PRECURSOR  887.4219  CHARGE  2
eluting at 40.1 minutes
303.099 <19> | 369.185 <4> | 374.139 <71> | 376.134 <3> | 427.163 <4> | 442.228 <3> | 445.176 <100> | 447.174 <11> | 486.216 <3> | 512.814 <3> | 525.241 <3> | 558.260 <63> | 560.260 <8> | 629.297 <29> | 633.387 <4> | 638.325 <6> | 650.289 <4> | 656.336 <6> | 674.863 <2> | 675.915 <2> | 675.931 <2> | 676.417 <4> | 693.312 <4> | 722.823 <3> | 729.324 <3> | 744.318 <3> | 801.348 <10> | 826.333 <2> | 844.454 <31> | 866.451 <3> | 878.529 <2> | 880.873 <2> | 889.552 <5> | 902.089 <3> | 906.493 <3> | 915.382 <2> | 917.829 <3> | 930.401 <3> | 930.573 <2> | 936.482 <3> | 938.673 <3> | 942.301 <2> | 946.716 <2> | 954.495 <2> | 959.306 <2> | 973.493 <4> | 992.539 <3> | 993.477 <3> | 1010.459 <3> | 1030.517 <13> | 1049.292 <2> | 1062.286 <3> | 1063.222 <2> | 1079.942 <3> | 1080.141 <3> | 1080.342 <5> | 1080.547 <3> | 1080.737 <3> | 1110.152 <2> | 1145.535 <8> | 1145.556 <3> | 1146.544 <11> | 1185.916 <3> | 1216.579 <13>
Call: [+42.0106]-MEAALADGEPDRSSLLG
Assignment confidence: 0.99
Modifications: acetylation on the N-terminus | Calculated monoisotopic mass: 1772.8251 Da | Intensity explained: 73% | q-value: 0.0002 | Taxon: Mus musculus | Neutral mass: 1772.829 Da | Residues whose order the peaks leave open: M1-E2, P10-S13, S14-G17
Assigned peaks: 303.099 b2+; 369.185 internal-PDR; 374.139 b3+; 427.163 b4-H2O+; 445.176 b4+; 558.260 b5+; 629.297 b6+; 656.336 y13-H2O++; 693.312 b13++; 744.318 b7+; 801.348 b8+; 844.454 y8+; 930.401 b9+; 973.493 y9+; 1030.517 y10+; 1145.535 y11+; 1146.544 y11+ 13C; 1216.579 y12+

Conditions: Sampled organism(s): Mus musculus. The analysis was done without digesting the sample with a protease. Instrument used: timsTOF HT.